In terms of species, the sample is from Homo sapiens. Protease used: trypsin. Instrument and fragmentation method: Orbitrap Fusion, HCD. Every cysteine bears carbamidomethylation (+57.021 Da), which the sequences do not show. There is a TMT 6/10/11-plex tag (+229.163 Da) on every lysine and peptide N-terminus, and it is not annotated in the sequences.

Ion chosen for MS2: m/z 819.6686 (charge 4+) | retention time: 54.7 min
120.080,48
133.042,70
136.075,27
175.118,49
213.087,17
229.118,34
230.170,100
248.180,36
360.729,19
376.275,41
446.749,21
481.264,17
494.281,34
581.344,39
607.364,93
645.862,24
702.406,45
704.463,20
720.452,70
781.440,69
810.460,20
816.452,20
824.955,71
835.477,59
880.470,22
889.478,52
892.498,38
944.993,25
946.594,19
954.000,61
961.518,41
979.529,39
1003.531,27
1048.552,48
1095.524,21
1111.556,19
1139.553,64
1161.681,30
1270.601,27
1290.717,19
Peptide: TYLLDGSCMVEESGTLESQLEATKR (99%)
Modifications: only the fixed ones
Chemical formula: C133[13C]8H233N33[15N]2O49S2
Precursor error: -0.4 ppm
Share of listed intensity explained: 81%
Cleavages seen: 18 of 24
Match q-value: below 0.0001
Taxon: Homo sapiens
Precursor neutral mass: 3274.645 Da
Stretches of unproven order: T1-Y2, G14-T15, S18-Q19, L20-E21, A22-K24
Fragment matches:
mz,ion
133.042,imm C(cam)
136.075,imm Y
175.118,y1
229.118,internal LD
230.170,tag ion
494.281,b2
581.344,y8++
607.364,b3
645.862,y9++
702.406,y10++
704.463,y4
720.452,b4
781.440,y12++
816.452,y13-NH3++
824.955,y13++
835.477,b5
880.470,y14-H2O++
889.478,y14++
892.498,b6
944.993,y15-H2O++
946.594,y6
954.000,y15++
961.518,b7-H2O
979.529,b7
1003.531,y16++
1139.553,b8
1161.681,y8
1270.601,b9
1290.717,y9